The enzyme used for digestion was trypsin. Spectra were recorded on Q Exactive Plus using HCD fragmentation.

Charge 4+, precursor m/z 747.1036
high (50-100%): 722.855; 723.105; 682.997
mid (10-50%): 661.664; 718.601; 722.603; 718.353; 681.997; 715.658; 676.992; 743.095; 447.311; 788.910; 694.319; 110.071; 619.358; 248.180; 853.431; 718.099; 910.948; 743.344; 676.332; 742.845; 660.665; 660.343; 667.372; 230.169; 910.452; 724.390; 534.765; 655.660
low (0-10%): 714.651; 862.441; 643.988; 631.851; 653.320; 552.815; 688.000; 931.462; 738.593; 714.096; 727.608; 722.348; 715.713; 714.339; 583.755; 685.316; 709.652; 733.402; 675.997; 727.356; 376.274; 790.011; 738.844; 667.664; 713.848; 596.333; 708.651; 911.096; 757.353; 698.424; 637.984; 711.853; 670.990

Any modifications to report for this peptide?
Yes, specifically a TMT 6/10/11-plex tag on the N-terminus, a TMT 6/10/11-plex tag on K2, phosphorylation on S15 and a TMT 6/10/11-plex tag on K21.

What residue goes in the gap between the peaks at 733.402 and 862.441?
Peak-to-peak difference 129.039; matches glutamate (E), residue mass 129.043.

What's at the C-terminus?
Lysine, i.e. K.

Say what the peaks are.
376.27 (y1), 447.31 (y2), 619.36 (y4), 733.40 (y5), 862.44 (y6), 583.76 (y8(2+)), 552.82 (b6(2+)), 596.33 (b7(2+)), 631.85 (b8(2+)), 667.37 (b9(2+)), 724.39 (b10(2+)), 788.91 (b11(2+)), 853.43 (b12(2+)), 910.45 (b13(2+)), 708.65 (b15(3+)), 931.46 (y7-98), 534.77 (y8-98(2+)), 722.60 (prec-98(4+)), 742.85 (prec-17(4+)), 110.07 (imm. H), 230.17 (tag ion), 722.86 (prec-98(4+) isotope), 723.11 (prec-98(4+) 2nd isotope), 743.10 (prec-17(4+) isotope), 743.34 (prec-17(4+) 2nd isotope), 910.95 (b13(2+) isotope)

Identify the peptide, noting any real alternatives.
(tmt)-AK(tmt)ETSESAANEENHS(ph)ENGDAK(tmt) (firm)

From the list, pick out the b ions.
b6, b7, b8, b9, b10, b11, b12, b13 and b15.

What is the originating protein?
High mobility group nucleosome-binding domain 6 (hmgn6, E7FFT5), residues 56 to 76.